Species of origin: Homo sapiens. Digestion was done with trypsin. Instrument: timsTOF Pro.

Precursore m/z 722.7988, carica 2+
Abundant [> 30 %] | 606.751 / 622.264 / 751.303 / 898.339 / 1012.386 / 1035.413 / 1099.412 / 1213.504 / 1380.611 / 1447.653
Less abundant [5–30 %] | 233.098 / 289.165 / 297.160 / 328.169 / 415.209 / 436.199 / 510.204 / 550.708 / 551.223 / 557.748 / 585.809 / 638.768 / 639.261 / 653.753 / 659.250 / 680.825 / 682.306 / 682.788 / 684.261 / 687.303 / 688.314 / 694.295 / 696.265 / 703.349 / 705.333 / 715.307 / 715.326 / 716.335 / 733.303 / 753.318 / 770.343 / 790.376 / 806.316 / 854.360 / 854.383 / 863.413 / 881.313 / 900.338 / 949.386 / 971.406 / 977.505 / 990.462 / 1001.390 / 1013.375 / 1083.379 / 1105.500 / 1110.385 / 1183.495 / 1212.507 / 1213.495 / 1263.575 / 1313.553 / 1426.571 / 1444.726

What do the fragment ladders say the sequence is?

Since the precursor at m/z 722.7988 has charge 2+, its neutral mass is 1443.583 Da.

The y ions, taken from the C-terminus, build up from water plus a proton (19.018):
y2 289.165: +270.147 = possibly N + R
y3 436.199: +147.034 = M(+15.99)
y4 551.223: +115.024 = D
y5 622.264: +71.041 = A
y6 751.303: +129.039 = E
y7 898.339: +147.036 = M(+15.99)
y8 1012.386: +114.047 = N
y9 1099.412: +87.026 = S
y10 1212.507: +113.095 = L/I
y11 1313.553: +101.046 = T
MH+ exceeds the last y ion by 131.04, corresponding to M

b ions read from the N-terminal end; the starting point is a proton (1.007):
b2 233.098: +232.091 = possibly M + T
b ion 694.295: +461.197 = a gap of unknown composition

From these steps alone: MTLSNM(ox)EADM(ox)[270.147]. L stands for leucine or isoleucine, which have the same mass.

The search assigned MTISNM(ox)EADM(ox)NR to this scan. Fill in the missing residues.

- NR: calculated 270.144, observed 270.147
Total: 1443.579 Da calculated, 1443.583 Da from the precursor.

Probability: 0.99
Identified fragments:
y2: 289.165
y3: 436.199
y4: 551.223
y5: 622.264
y6: 751.303
y7: 898.339
y8: 1012.386
y9: 1099.412
y10: 1212.507
y10^2: 606.751
y11: 1313.553
b2: 233.098
b6: 694.295
y6-64: 687.303
y6-18: 733.303
y7-17: 881.313
b3-18: 328.169
b4-18: 415.209
b7-17: 806.316